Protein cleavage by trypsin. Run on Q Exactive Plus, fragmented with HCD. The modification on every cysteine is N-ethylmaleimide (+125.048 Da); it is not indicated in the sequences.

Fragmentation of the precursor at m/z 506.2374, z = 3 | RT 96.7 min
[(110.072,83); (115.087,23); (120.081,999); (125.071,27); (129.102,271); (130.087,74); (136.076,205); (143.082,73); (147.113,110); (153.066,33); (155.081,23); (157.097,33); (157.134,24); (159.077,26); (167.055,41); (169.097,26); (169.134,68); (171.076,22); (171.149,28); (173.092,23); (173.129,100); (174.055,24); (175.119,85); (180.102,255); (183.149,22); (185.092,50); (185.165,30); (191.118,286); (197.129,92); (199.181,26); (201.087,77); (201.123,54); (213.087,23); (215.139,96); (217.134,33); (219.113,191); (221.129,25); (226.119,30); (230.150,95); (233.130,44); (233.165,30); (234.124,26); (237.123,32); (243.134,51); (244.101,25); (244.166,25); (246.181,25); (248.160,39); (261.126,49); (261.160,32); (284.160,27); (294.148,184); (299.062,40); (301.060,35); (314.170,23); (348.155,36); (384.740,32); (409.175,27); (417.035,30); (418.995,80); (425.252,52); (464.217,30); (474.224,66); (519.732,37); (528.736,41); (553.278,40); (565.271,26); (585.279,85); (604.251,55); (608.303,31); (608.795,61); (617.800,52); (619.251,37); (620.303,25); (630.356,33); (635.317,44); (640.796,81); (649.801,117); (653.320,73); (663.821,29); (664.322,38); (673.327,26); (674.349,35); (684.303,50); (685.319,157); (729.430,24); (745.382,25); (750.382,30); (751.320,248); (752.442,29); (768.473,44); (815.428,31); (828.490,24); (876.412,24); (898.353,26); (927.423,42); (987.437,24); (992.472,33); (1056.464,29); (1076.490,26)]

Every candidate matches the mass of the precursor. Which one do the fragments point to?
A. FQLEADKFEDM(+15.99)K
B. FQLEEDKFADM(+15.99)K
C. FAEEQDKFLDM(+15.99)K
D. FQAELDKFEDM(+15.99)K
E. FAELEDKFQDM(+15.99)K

E, that is, FAELEDKFQDM(+15.99)K. Per candidate, the matched b and y ions number 4 for A, 4 for B, 8 for C, 4 for D and 13 for E.

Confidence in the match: 0.99
Assignments:
120.081,F immonium
191.118,a2
129.102,y1-H2O
219.113,b2
294.148,y2
685.319,y11 2+
649.801,y10 2+
147.113,y1
230.150,y2-CH4SO
585.279,y9 2+
640.796,y10-H2O 2+
130.087,y1-NH3
653.320,y11-CH4SO 2+
617.800,y10-CH4SO 2+
684.303,y5
927.423,y7
528.736,y8 2+
553.278,y9-CH4SO 2+
519.732,y8-H2O 2+
348.155,b3
992.472,y8-CH4SO
464.217,y7 2+
1056.464,y8
409.175,y3
620.303,y5-CH4SO
314.170,int. AEL